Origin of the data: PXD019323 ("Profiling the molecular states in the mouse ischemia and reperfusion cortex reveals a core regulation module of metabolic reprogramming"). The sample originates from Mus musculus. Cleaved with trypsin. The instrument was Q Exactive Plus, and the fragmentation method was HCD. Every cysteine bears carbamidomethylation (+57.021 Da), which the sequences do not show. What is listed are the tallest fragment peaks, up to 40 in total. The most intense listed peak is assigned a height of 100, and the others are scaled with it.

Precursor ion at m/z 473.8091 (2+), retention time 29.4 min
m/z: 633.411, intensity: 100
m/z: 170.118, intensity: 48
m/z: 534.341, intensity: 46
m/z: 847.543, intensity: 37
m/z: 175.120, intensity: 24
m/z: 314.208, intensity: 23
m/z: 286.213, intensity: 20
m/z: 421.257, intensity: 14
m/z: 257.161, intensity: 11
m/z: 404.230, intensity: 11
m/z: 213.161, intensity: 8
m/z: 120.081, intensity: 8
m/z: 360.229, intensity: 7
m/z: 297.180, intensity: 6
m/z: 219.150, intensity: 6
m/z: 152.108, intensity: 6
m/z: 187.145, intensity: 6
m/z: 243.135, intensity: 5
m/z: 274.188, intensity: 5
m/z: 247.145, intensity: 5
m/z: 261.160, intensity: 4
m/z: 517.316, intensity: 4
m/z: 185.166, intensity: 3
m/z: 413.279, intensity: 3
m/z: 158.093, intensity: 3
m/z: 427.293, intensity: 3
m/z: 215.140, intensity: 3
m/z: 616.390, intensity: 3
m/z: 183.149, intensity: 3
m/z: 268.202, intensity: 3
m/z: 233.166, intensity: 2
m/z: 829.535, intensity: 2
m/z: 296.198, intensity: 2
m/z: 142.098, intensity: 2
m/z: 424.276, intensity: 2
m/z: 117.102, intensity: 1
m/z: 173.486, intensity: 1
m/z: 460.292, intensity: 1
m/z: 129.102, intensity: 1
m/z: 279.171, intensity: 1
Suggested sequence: VK[hydroxyisobutyryl]VLFVR (good)
PTMs: hydroxyisobutyrylation on K2; Precursor mass error: +2.6 ppm; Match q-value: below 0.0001; Neutral mass: 945.604 Da; Order not fixed by the main ion series: none
Fragment ions:
ion	m/z
F immonium	120.081
y1-NH3	158.093
y1	175.120
internal-VL-CO	185.166
internal-VL	213.161
internal-FV-CO	219.150
internal-LF-CO	233.166
internal-FV	247.145
y2-NH3	257.161
internal-LF	261.160
y2	274.188
a2	286.213
b2-H2O	296.198
b2-NH3	297.180
b2	314.208
internal-VLF	360.229
y3-NH3	404.230
b3	413.279
y3	421.257
y6^2+	424.276
internal-K[hydroxyisobutyryl]VL	427.293
y4-NH3	517.316
y4	534.341
y5-NH3	616.390
y5	633.411
y6	847.543